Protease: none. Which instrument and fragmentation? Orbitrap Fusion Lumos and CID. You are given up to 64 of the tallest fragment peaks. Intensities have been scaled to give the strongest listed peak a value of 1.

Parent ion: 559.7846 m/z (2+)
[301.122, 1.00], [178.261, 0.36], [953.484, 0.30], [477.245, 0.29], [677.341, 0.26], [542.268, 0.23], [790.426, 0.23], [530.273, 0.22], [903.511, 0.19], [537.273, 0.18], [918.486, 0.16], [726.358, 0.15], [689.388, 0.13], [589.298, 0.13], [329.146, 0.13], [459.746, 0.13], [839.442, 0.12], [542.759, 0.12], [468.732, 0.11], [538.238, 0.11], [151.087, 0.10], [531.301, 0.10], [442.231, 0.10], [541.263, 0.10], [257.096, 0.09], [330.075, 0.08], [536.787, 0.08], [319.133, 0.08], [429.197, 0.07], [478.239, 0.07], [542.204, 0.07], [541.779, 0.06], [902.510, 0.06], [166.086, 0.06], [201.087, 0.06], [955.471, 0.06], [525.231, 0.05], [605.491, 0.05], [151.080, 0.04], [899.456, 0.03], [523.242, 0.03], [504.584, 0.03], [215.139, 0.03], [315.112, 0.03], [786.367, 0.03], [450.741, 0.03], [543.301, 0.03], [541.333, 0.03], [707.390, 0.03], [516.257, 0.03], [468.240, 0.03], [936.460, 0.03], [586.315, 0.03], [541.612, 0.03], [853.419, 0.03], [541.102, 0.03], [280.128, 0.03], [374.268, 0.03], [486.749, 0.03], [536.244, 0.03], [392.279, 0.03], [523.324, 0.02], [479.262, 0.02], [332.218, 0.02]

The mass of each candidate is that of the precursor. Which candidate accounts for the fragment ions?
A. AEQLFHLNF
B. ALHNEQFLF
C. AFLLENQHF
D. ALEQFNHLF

A
The number of matched b and y ions is 15 for A, 3 for B, 4 for C and 7 for D.

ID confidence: 99%
Fragment annotation:
b8: 953.484
b8++: 477.245
y5: 677.341
y6: 790.426
y4: 530.273
y7: 918.486
b6: 726.358
b5: 589.298
b3: 329.146
y7++: 459.746
b7: 839.442
b8-NH3++: 468.732
b4: 442.231
y1: 166.086
b2: 201.087
b8-H2O++: 468.240
b8-NH3: 936.460
y2: 280.128